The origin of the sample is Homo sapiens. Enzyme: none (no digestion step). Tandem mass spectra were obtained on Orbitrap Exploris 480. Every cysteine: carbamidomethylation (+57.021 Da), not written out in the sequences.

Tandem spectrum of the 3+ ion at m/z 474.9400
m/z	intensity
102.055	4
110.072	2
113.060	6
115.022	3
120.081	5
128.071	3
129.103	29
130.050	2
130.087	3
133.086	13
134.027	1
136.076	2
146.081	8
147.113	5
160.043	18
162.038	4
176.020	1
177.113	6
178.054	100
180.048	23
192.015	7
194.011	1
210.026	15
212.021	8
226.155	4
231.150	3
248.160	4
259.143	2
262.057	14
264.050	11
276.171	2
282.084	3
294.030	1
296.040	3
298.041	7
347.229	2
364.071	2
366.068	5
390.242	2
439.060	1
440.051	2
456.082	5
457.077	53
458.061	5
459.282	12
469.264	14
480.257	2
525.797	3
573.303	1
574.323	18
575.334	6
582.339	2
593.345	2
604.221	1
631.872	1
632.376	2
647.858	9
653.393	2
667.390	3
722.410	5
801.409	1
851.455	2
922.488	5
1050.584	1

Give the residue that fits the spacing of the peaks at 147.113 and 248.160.
Measured gap 101.047 versus residue mass 101.048: a match to threonine (T).

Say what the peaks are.
* 147.11 = y1 +K
* 248.16 = y2 +T
* 347.23 = y3 +V
* 722.41 = y6 +FVE
* 851.46 = y7 +E
* 922.49 = y8 +A
* 1050.58 = y9 +K
* 525.80 = y9^2
* 574.32 = y10^2 +P
* 647.86 = y11^2 +F
* 276.17 = b2 +KF
* 129.10 = y1-H2O
* 130.09 = y1-NH3
* 259.14 = b2-NH3
* 469.26 = precursor-NH3^3
* 102.06 = immonium E
* 120.08 = immonium F

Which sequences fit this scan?
KFPKAEFVEVTK, probability 99%

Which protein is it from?
Albumin (ALB, P02769, Bos taurus), residues 245 to 256.

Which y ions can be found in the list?
y1, y2, y3, y6, y7, y8, y9, y10 and y11.

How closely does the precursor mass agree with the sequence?
The m/z should be 474.9379 in theory, so the error is +4.4 ppm.